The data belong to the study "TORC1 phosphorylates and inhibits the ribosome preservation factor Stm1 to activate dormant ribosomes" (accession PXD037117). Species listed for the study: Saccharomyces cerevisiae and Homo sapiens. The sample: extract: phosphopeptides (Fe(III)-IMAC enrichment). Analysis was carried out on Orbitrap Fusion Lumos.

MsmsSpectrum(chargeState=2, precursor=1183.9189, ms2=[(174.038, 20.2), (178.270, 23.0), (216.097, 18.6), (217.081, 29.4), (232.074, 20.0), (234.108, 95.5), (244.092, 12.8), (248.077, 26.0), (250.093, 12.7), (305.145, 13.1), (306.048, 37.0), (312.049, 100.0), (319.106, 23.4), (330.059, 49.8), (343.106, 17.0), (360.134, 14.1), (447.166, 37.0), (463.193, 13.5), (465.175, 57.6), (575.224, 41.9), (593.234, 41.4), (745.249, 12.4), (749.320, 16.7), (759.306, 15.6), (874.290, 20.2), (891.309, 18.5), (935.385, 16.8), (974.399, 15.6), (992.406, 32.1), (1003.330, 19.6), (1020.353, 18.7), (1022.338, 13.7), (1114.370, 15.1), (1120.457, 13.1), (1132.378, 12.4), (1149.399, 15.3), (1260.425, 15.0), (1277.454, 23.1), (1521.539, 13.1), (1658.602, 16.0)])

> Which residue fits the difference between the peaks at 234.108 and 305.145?
Observed 71.037, residue mass 71.037, matched to alanine (A).

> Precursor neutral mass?
Subtract 1.00728 from the m/z and multiply the result by 2: 2365.823 Da.

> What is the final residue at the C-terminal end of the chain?
Glutamine, i.e. Q.

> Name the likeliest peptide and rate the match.
GGANYDS(ph)DEEEQGGEGVQC(cam)ASQ
Match confidence: almost certain

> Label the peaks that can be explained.
y2-H2O+ at 216.097, y2-NH3+ at 217.081, C(cam)A internal at 232.074, y2+ at 234.108, GGE internal at 244.092, y3+ at 305.145, C(cam)AS internal at 319.106, QC(cam)A internal at 360.134, y4-H2O+ at 447.166, b5+ at 463.193, y4+ at 465.175, y5-H2O+ at 575.224, y5+ at 593.234, y7+ at 749.320, b9-H3PO4+ at 891.309, y9+ at 935.385, y10-H2O+ at 974.399, y10+ at 992.406, b10-H3PO4+ at 1020.353, y11+ at 1120.457, b11-H3PO4+ at 1149.399, b12-H3PO4+ at 1277.454

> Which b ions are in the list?
b5.

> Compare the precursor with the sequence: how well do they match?
The error is -1.9 ppm relative to the theoretical m/z of 1183.9212.

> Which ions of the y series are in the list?
y2, y3, y4, y5, y7, y9, y10 and y11.